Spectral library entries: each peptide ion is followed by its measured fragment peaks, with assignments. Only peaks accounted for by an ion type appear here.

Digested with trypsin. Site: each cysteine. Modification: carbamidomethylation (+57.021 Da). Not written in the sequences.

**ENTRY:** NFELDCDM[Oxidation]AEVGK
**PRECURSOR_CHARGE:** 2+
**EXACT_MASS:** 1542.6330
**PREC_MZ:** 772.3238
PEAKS
peak 234.124 1.00 <a2>
peak 391.161 0.69 <b3>
peak 262.119 0.68 <b2>
peak 1040.397 0.45 <y9>
peak 1153.488 0.44 <y10>
peak 204.134 0.38 <y2>
peak 120.081 0.30 <immonium F>
peak 303.203 0.29 <y3>
peak 925.378 0.25 <y8>
peak 245.092 0.21 <b2-NH3>
peak 976.407 0.13 <y9-CH4SO>
peak 1089.494 0.12 <y10-CH4SO>
peak 432.246 0.12 <y4>
peak 650.314 0.12 <y6>
peak 503.284 0.11 <y5>
peak 129.103 0.07 <y1-H2O>
peak 277.119 0.05 <int FE>
peak 147.113 0.05 <y1>
peak 765.344 0.05 <y7>
peak 1218.529 0.05 <y11-CH4SO>
peak 249.124 0.04 <int FE-CO>
peak 374.137 0.04 <b3-NH3>
$$$$
How sure: very high